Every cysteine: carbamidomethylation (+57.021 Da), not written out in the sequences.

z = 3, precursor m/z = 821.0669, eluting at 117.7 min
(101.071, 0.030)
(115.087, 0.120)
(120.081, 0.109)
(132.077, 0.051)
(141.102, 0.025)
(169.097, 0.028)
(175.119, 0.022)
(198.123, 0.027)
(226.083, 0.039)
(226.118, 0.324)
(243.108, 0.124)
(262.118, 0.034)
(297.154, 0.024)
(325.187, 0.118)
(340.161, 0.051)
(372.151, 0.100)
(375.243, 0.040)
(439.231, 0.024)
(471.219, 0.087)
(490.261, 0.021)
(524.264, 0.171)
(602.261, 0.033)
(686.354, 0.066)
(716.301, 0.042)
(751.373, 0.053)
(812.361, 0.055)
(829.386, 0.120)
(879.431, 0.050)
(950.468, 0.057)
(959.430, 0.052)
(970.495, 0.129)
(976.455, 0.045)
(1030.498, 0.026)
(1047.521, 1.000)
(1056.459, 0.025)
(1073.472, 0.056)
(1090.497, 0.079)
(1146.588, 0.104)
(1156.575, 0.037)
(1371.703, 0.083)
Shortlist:
* NQEVMNLFNPQVPAQNFDSIR (99%)
Modified residues: none
Bond coverage: 15 of 20
What each peak is: y1 at 175.12, y4 at 490.26, y6 at 751.37, y7 at 879.43, y8 at 950.47, y9 at 1047.52, y9²⁺ at 524.26, y10 at 1146.59, y12 at 1371.70, y12²⁺ at 686.35, b2 at 243.11, b3 at 372.15, b4 at 471.22, b5 at 602.26, b6 at 716.30, b7 at 829.39, b8 at 976.46, b9 at 1090.50, y9-NH3 at 1030.50, b2-NH3 at 226.08, b7-NH3 at 812.36, b8-NH3 at 959.43, b9-NH3 at 1073.47, int(PA-CO) at 141.10, int(PA) at 169.10, int(PQ-CO) at 198.12, int(PQ) at 226.12, int(FN) at 262.12, int(PAQ) at 297.15, int(PQV) at 325.19, int(NPQ) at 340.16, int(NPQV) at 439.23, immonium Q at 101.07, immonium F at 120.08

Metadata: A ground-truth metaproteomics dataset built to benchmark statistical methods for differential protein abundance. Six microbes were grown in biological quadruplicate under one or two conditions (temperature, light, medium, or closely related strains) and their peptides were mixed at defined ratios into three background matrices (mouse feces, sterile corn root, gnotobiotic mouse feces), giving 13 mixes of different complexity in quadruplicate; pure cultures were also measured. Digestion enzyme: trypsin. Data were collected with HCD fragmentation on Orbitrap Exploris 480.